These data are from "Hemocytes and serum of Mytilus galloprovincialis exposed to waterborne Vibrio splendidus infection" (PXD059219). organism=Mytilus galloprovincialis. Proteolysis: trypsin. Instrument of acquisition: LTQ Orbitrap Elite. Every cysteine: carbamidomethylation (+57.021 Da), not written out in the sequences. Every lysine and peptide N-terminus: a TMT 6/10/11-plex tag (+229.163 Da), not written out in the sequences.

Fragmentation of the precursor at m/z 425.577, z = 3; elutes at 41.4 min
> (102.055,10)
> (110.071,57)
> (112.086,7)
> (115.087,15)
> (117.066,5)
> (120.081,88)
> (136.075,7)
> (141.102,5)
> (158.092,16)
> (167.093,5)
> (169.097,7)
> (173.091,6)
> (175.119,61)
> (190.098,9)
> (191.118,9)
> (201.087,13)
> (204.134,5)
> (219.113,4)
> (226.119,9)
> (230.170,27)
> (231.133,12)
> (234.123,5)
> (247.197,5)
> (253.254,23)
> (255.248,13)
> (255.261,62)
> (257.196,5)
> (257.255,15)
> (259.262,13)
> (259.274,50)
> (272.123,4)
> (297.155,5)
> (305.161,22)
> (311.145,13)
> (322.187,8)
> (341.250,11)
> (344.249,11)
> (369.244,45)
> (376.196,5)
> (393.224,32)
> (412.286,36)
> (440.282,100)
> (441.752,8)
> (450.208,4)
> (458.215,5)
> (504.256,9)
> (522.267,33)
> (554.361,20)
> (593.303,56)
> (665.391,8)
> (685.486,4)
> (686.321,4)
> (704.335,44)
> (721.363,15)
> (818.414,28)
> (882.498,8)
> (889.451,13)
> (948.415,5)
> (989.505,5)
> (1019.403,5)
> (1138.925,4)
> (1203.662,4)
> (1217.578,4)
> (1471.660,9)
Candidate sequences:
1. RAPQAEAFR	very strong
Explained intensity: 59%; Backbone bonds with an ion: 8 of 8; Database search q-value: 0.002; Protein match: Collagen, type V/XI/XXIV/XXVII, alpha (MGAL_10B040765, A0A8B6G747); Protein positions: 254-262; Organism: Mytilus galloprovincialis; Neutral mass: 1273.709 Da; Order not shown by the fragments: none
Ion assignments: 102.055 -> immonium E, 112.086 -> immonium R-NH3, 120.081 -> immonium F, 141.102 -> int(AP-CO), 158.092 -> y1-NH3, 169.097 -> int(AP), 173.091 -> int(AE-CO), 175.119 -> y1, 191.118 -> int(AF-CO), 201.087 -> int(AE), 219.113 -> int(AF), 226.119 -> int(PQ), 230.170 -> tag ion, 272.123 -> int(AEA), 297.155 -> y5 2+, 305.161 -> y2-NH3, 322.187 -> y2, 376.196 -> y3-NH3, 393.224 -> y3, 440.282 -> b2-NH3, 441.752 -> b6 2+, 504.256 -> y4-H2O, 522.267 -> y4, 554.361 -> b3, 593.303 -> y5, 665.391 -> b4-NH3, 704.335 -> y6-NH3, 721.363 -> y6, 818.414 -> y7, 882.498 -> b6, 889.451 -> y8